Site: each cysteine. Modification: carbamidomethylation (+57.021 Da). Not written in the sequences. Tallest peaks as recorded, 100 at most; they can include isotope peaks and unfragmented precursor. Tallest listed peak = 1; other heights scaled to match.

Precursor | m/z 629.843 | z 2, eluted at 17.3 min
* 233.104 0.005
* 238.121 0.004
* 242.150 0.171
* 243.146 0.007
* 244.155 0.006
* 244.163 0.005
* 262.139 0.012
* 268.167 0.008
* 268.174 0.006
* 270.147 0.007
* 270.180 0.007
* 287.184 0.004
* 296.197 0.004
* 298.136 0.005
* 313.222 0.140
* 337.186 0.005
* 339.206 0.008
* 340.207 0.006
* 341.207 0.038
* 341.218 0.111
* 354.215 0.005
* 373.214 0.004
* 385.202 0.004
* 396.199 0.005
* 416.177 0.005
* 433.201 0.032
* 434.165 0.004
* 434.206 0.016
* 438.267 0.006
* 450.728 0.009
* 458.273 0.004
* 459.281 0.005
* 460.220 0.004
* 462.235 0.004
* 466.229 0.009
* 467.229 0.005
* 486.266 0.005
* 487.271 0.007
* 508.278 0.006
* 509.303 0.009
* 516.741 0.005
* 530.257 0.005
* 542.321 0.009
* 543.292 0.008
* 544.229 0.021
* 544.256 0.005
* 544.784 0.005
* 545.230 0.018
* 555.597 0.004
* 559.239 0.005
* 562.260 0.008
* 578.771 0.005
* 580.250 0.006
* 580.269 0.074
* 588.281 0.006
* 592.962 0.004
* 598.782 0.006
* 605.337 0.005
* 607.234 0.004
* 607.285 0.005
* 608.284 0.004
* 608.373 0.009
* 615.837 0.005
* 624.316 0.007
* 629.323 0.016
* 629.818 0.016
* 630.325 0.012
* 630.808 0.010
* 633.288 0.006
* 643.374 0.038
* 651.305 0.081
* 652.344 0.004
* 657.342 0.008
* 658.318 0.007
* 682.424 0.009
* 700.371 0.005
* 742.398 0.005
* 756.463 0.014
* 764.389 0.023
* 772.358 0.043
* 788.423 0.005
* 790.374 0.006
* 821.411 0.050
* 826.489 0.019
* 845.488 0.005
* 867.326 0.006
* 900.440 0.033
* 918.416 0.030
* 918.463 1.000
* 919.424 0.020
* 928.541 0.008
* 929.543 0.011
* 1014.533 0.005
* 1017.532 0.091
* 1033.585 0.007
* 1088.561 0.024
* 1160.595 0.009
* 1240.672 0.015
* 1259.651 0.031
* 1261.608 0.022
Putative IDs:
  VAAVPGIAFGNDK, 0.99
PTMs: none
Explained intensity: 72%
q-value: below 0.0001
Stretches of unproven order: V1-A2, G10-N11, D12-K13
Fragment annotation: 242.150 b3 | 262.139 y2 | 268.167 int(AVP) | 313.222 a4 | 341.218 b4 | 416.177 y4-NH3 | 433.201 y4 | 434.165 int(FGND) | 434.206 y4 iso1 | 438.267 b5 | 450.728 y9-H2O++ | 486.266 int(PGIAF) | 543.292 int(PGIAFG) | 544.784 y11++ | 562.260 y5-H2O | 580.269 y5 | 608.373 b7 | 651.305 y6 | 764.389 y7 | 821.411 y8 | 918.463 y9 | 1017.532 y10 | 1088.561 y11

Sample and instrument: The biological source of the sample is Akkermansia muciniphila ATCC BAA-835. Sample details: strain: ATCC BAA-835; treatment: monoculture; medium: BHI base medium; material: cell pellet; time: 24 h. Enzymatic digestion was performed using trypsin. MS/MS acquired on timsTOF Pro.